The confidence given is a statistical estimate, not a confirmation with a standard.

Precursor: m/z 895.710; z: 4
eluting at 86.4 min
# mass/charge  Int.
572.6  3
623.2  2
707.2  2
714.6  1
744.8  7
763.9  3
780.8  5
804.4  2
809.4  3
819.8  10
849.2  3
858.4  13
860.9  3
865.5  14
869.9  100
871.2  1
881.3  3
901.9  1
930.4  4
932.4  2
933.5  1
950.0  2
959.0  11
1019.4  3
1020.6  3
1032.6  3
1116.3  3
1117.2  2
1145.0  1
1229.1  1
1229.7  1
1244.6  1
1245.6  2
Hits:
* [TMT6plex]-NPYSLGASPAGPAFGGSPATSM[Carbamidomethyl]EDASEVIRK[TMT6plex] | 30%
Ion assignments:
932.4: b(7)
933.5: b(7) 13C
1019.4: b(8)

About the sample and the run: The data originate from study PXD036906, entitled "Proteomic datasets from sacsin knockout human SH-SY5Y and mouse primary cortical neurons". The analysed material came from Mus musculus. Digested with trypsin. These are CID spectra. Fragment tolerance: 0.5 m/z.